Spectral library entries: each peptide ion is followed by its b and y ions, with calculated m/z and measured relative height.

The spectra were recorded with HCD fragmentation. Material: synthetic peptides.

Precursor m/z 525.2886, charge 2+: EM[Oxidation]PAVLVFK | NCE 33
  147.11(21.5) <y1>
  277.09(17.1) <b2>
  294.18(32.1) <y2>
  387.25(32.3) <y7^2>
  393.25(17.5) <y3>
  460.77(1.5) <y8^2>
  506.33(20.8) <y4>
  605.40(15.4) <y5>
  657.33(1.7) <b6>
  676.44(13.5) <y6>
  773.49(100.0) <y7>

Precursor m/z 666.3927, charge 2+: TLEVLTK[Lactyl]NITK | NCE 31
  147.11(29.0) <y1>
  215.14(100.0) <b2>
  248.16(16.8) <y2>
  344.18(64.3) <b3>
  361.24(6.2) <y3>
  388.73(2.4) <y6^2>
  429.25(1.4) <b7^2>
  443.25(15.2) <b4>
  445.27(10.1) <y7^2>
  475.29(12.0) <y4>
  494.81(1.8) <y8^2>
  556.33(2.9) <b5>
  675.40(28.7) <y5>
  776.45(47.3) <y6>
  889.54(56.5) <y7>
  988.60(33.8) <y8>
  1084.62(0.5) <b9>
  1117.65(40.3) <y9>

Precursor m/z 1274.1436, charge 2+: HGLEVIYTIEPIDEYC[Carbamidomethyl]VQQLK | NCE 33
  147.11(32.1) <y1>
  260.20(13.6) <y2>
  388.26(21.6) <y3>
  516.31(26.4) <y4>
  615.38(23.6) <y5>
  696.85(9.2) <y11^2>
  775.41(35.8) <y6>
  938.48(32.2) <y7>
  1067.52(41.8) <y8>
  1182.55(37.0) <y9>
  1392.68(100.0) <y11>
  1521.73(25.3) <y12>

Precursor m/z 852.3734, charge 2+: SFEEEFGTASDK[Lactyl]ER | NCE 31
  175.12(31.7) <y1>
  235.11(55.7) <b2>
  304.16(4.3) <y2>
  364.15(28.2) <b3>
  439.71(1.3) <y7^2>
  493.19(10.6) <b4>
  504.28(20.9) <y3>
  541.76(2.5) <y9^2>
  606.28(1.2) <y10^2>
  619.30(7.7) <y4>
  622.24(14.0) <b5>
  706.34(48.0) <y5>
  769.30(1.2) <b6>
  777.37(33.2) <y6>
  878.42(20.2) <y7>
  935.44(100.0) <y8>
  1082.51(76.3) <y9>
  1211.55(34.2) <y10>
  1340.60(23.1) <y11>
  1469.64(6.4) <y12>

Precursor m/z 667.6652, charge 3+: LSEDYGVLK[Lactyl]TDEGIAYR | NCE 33
  175.12(63.2) <y1>
  201.12(29.5) <b2>
  330.17(10.1) <b3>
  338.18(16.6) <y2>
  409.22(38.9) <y3>
  522.30(12.8) <y4>
  579.32(47.4) <y5>
  708.37(45.0) <y6>
  764.35(13.0) <b7>
  823.39(51.8) <y7>
  924.44(100.0) <y8>
  1124.56(21.7) <y9>
  1237.64(12.7) <y10>

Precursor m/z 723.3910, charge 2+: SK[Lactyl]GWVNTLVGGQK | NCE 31
  147.11(35.3) <y1>
  275.17(9.0) <y2>
  288.16(100.0) <b2>
  301.19(1.1) <y6^2>
  332.19(29.3) <y3>
  345.18(86.0) <b3>
  389.21(84.2) <y4>
  423.21(2.1) <b7^2>
  488.28(32.1) <y5>
  531.26(23.9) <b4>
  601.37(32.9) <y6>
  630.32(20.0) <b5>
  702.41(19.6) <y7>
  744.37(0.6) <b6>
  816.46(72.9) <y8>
  845.42(2.7) <b7>
  915.53(54.7) <y9>
  958.50(5.1) <b8>
  1101.61(36.6) <y10>
  1158.63(94.4) <y11>
  1299.67(1.6) <b12>